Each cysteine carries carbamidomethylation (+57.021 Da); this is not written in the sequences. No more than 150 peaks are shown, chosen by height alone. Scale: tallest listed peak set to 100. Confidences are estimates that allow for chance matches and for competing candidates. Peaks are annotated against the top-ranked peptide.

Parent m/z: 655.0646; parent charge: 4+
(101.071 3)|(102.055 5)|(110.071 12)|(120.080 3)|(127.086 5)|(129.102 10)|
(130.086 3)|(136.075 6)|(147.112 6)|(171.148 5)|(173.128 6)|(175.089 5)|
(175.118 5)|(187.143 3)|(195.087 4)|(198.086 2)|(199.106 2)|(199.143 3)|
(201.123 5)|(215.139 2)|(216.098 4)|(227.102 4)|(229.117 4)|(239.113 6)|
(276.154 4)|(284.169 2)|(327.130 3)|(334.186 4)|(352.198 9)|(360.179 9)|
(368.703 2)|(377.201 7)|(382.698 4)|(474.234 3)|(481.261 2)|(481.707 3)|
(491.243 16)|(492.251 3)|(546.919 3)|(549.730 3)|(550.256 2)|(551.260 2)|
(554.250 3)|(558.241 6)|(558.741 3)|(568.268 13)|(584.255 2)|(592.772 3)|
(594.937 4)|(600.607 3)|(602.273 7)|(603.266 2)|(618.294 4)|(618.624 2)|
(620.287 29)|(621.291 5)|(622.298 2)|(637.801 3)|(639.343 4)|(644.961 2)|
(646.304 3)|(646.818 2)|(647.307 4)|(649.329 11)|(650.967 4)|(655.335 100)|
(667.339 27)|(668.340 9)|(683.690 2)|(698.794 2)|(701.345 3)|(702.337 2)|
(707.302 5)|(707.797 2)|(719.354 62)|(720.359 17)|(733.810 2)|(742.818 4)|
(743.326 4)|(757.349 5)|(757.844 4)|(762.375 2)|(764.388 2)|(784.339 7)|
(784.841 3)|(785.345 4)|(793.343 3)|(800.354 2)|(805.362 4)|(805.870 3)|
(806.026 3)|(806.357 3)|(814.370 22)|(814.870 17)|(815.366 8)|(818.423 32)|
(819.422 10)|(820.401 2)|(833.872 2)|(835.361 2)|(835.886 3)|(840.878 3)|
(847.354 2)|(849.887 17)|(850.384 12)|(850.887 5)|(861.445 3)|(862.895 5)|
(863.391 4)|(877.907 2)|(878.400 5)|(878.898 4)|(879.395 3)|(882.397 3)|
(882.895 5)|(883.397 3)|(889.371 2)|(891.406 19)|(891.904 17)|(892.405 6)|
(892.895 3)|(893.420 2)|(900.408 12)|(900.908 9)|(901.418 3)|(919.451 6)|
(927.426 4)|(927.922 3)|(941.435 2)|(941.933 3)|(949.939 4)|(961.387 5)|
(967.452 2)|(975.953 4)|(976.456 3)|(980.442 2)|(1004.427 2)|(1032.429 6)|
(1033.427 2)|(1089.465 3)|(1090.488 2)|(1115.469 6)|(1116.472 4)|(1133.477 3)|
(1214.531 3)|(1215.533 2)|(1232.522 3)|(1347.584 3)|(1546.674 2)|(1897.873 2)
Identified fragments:
- 102.055: imm E
- 110.071: imm H
- 129.102: y1-H2O
- 130.086: y1-NH3
- 136.075: imm Y
- 147.112: y1
- 171.148: internal VV-CO
- 173.128: internal TV-CO
- 187.143: a2
- 198.086: internal NT-H2O
- 199.106: internal PE-CO
- 199.143: internal VV
- 201.123: internal TV
- 215.139: b2
- 216.098: internal NT
- 227.102: internal PE
- 229.117: internal VE
- 239.113: internal TH
- 276.154: y2
- 334.186: b3-H2O
- 352.198: b3
- 360.179: y6++
- 377.201: y3
- 382.698: b7++
- 491.243: y4
- 492.251: y4 M+1
- 550.256: b5-H2O
- 568.268: b5
- 600.607: b16+++
- 602.273: y5-H2O
- 603.266: y5-NH3
- 620.287: y5
- 621.291: y5 M+1
- 622.298: y5 M+2
- 639.343: a6
- 647.307: b11++
- 649.329: b6-H2O
- 650.967: y17+++
- 667.339: b6
- 668.340: b6 M+1
- 701.345: y6-H2O
- 702.337: y6-NH3
- 719.354: y6
- 720.359: y6 M+1
- 757.349: b13++
- 757.844: b13++ M+1
- 764.388: b7
- 805.362: b14-H2O++
- 805.870: b14-H2O++ M+1
- 814.370: b14++
- 814.870: b14++ M+1
- 815.366: b14++ M+2
- 818.423: y7
- 819.422: y7 M+1
- 840.878: b15-H2O++
- 849.887: b15++
- 850.384: b15++ M+1
- 850.887: b15++ M+2
- 862.895: y15++
- 863.391: y15++ M+1
- 891.406: b16-H2O++
- 891.904: b16-H2O++ M+1
- 892.405: b16-H2O++ M+2
- 893.420: b8
- 900.408: b16++
- 900.908: b16++ M+1
- 901.418: b16++ M+2
- 927.426: y16++
- 927.922: y16++ M+1
- 941.435: b17-NH3++
- 941.933: b17-NH3++ M+1
- 949.939: b17++
- 975.953: y17++
- 976.456: y17++ M+1
Putative peptide: LTHTDVPEEDRYGNATVVENTEK
P(correct): 99%
Cleavages seen: 17 of 22; Protein: Activator of Hsp90 ATPase AHSA1-like N-terminal domain-containing protein (AXG93_4022s1090, A0A176VZB0); Residues: 310-332; Taxon: Marchantia polymorpha; Precursor neutral mass: 2616.229 Da; Residues the ladder does not order: L1-T2, T4-D5, E9-R11, Y12-G13

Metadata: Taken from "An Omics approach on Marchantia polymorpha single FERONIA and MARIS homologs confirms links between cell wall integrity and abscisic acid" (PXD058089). Species: Marchantia polymorpha. Recorded for this sample: run type: fraction series; material: thallus with rhizoids; pooled conditions: Tak-1, Tak-2, Mpfer-1, Mpmri-1; extract: strong cation exchange fractionation; fraction: SCX fraction 8. Enzyme used for proteolysis: trypsin. Acquisition: HCD on Q Exactive Plus.